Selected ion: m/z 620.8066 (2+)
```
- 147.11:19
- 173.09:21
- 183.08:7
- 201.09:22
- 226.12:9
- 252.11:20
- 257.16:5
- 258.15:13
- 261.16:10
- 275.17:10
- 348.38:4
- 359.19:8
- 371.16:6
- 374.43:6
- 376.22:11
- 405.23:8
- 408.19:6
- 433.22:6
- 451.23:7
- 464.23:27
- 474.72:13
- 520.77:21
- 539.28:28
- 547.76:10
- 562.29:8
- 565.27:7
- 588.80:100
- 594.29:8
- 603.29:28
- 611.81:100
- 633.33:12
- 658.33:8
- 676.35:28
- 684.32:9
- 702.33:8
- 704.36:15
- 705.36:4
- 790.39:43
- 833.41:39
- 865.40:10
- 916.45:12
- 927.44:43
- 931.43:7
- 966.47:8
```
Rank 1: EALHNHYTQK (confidence 0.99)
Modifications: none
Chemical formula: C54H81N17O17
Calculated monoisotopic mass: 1239.5996 Da
Error: -0.8 ppm
Matched intensity: 63%
Backbone bonds with an ion: 8 of 9
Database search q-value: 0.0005
Cleavage: one end was not made by the enzyme
Order taken from the database: E1-A2
Assignments: 147.11 (y(1)+), 275.17 (y(2)+), 376.22 (y(3)+), 539.28 (y(4)+), 676.35 (y(5)+), 790.39 (y(6)+), 927.44 (y(7)+), 464.23 (y(7)++), 520.77 (y(8)++), 201.09 (b(2)+), 451.23 (b(4)+), 565.27 (b(5)+), 702.33 (b(6)+), 865.40 (b(7)+), 547.76 (b(9)++), 257.16 (y(2)-H2O+), 258.15 (y(2)-NH3+), 359.19 (y(3)-NH3+), 658.33 (y(5)-H2O+), 183.08 (b(2)-H2O+), 433.22 (b(4)-H2O+), 684.32 (b(6)-H2O+), 474.72 (b(8)-H2O++), 173.09 (a(2)+), 611.81 (prec-H2O++), 252.11 (HN internal)

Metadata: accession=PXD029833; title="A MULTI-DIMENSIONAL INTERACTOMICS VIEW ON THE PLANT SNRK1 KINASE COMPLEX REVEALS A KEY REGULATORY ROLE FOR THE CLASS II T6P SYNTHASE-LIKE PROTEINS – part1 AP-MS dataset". In terms of species, the sample is from Arabidopsis thaliana. Proteolysis was carried out with trypsin.